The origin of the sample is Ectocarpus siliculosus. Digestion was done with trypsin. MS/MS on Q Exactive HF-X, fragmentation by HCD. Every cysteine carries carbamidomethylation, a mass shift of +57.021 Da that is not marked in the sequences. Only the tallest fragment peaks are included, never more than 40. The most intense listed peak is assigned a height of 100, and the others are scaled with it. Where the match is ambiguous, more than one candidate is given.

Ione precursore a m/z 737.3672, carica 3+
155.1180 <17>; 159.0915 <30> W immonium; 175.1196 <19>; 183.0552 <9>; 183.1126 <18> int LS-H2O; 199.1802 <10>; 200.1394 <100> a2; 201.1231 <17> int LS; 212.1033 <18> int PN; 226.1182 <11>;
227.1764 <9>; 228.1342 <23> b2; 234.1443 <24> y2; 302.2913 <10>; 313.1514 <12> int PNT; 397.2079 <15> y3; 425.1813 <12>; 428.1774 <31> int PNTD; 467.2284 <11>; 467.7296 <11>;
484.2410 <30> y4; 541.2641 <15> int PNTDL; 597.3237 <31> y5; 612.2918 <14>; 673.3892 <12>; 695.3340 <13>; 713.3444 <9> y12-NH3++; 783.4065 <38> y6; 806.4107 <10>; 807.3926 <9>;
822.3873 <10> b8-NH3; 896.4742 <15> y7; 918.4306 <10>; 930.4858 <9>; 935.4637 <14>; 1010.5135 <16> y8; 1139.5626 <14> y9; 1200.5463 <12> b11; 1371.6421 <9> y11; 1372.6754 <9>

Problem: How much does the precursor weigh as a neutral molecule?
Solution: Take the m/z, subtract 1.00728, multiply what remains by 3, and you get 2209.080 Da.

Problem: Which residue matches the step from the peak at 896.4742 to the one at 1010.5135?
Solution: Taking the difference yields 114.0393, in agreement with asparagine (N), residue mass 114.0429.

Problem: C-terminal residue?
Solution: That is lysine (K).

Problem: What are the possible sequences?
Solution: NIPNTDLATMENLWLSYSK
Match probability: 0.99
Other possibilities: none

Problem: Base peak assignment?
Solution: m/z 200.1394 = a2; the first 2 residues (NI), charge 1+, minus CO.

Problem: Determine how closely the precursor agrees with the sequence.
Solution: Using the theoretical m/z of 737.3648, one obtains an error of +3.3 ppm.

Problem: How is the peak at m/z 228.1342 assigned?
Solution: m/z: 228.1342 | Ion: b2 | Description: the first 2 residues (NI), charge 1+

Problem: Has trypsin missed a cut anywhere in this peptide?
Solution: The peptide contains none.